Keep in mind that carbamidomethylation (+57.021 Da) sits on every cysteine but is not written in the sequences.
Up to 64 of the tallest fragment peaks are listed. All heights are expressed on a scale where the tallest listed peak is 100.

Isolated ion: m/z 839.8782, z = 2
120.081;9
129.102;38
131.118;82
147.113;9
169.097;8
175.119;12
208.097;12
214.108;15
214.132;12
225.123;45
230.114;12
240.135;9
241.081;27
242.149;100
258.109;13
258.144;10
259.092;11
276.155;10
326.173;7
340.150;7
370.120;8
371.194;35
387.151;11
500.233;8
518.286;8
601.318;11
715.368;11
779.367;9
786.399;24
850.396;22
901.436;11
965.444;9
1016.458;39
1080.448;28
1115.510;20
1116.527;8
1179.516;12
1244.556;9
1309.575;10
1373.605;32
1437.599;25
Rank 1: LQEEVDDANM(+15.99)ELEK
Estimated probability: 0.99
Modifications: oxidation on M10; Chemical formula: C68H111N17O30S; Calculated monoisotopic mass: 1677.7403 Da; Precursor error: +0.9 ppm; Share of listed intensity explained: 69%; Bond coverage: 9 of 13; From protein: Myosin motor domain-containing protein (DPMN_026642, A0A9D4RDQ0); Protein's organism: Dreissena polymorpha; Order taken from the database: L1-Q2, N9-M10, E11-L12
Fragment ions:
  147.113 y1
  276.155 y2
  518.286 y4
  779.367 y6
  850.396 y7
  1080.448 y9
  1179.516 y10
  1437.599 y12
  242.149 b2
  371.194 b3
  500.233 b4
  129.102 y1-H2O
  258.144 y2-H2O
  601.318 y5-CH4SO
  786.399 y7-CH4SO
  1016.458 y9-CH4SO
  1244.556 y11-CH4SO
  1373.605 y12-CH4SO
  225.123 b2-NH3
  230.114 int QE-CO
  241.081 int EE-H2O
  258.109 int QE
  259.092 int EE
  387.151 int QEE

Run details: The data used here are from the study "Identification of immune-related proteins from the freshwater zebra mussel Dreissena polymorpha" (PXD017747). The material is from Dreissena polymorpha. The sample was digested using trypsin. Spectra were acquired on Q Exactive HF.